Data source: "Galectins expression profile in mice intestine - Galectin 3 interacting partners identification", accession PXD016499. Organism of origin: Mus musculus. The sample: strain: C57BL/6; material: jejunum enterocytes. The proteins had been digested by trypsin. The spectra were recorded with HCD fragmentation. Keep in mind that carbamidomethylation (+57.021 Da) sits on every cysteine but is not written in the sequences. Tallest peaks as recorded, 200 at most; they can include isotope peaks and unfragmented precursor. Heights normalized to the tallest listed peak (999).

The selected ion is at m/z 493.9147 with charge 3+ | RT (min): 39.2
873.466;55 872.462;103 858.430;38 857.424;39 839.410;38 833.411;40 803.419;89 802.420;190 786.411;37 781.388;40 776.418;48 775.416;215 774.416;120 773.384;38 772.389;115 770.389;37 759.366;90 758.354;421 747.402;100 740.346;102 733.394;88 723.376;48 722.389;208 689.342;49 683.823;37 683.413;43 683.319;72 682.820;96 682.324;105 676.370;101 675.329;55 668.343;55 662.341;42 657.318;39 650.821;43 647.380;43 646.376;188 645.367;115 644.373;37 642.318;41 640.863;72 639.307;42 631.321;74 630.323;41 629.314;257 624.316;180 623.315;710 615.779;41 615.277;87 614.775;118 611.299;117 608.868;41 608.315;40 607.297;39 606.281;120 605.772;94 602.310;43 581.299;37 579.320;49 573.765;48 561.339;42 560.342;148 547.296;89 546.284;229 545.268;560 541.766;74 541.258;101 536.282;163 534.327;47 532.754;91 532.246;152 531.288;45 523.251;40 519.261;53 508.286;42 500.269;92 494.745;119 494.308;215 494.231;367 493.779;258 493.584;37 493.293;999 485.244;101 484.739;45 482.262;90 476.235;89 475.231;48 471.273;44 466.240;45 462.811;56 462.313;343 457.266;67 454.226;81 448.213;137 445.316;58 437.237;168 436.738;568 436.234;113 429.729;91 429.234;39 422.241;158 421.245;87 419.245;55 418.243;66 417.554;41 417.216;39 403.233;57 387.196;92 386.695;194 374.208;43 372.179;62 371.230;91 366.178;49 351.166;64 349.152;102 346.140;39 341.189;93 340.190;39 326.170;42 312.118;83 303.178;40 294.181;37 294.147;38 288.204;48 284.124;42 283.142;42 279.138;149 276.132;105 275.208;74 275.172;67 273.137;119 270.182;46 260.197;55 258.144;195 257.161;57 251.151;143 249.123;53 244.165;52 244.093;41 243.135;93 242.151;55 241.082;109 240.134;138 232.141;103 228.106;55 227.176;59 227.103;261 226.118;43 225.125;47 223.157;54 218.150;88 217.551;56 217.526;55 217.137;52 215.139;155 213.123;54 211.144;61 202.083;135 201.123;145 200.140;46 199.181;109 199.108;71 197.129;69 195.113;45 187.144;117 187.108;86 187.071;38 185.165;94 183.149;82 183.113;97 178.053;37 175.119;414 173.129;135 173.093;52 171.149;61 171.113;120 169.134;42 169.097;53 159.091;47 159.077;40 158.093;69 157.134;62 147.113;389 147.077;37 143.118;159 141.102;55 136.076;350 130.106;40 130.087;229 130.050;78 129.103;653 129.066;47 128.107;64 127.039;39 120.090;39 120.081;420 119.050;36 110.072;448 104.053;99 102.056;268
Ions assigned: 147.113 y1, 275.172 y2, 422.241 y3, 536.282 y4, 623.315 y5, 722.389 y6, 258.144 b2, 371.230 b3, 500.269 b4, 629.314 b5, 758.354 b6, 857.424 b7, 129.103 y1-H2O, 130.087 y1-NH3, 257.161 y2-H2O, 519.261 y4-NH3, 606.281 y5-NH3, 833.411 y7-H2O, 417.216 y7-H2O++, 240.134 b2-H2O, 482.262 b4-H2O, 611.299 b5-H2O, 740.346 b6-H2O, 839.410 b7-H2O, 349.152 SNF internal, 372.179 ELE internal, 102.056 imm(E), 120.081 imm(F), 130.106 y1-H2O iso1, 624.316 y5 iso1, 630.323 b5 iso1, 858.430 b7 iso1
Candidate sequences:
1. KELEEEVSNFQK, 0.98
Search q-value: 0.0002; Protein match: Septin-11 (Septin11, Q8C1B7); Neutral mass: 1478.722 Da; Residues whose order the peaks leave open: K1-E2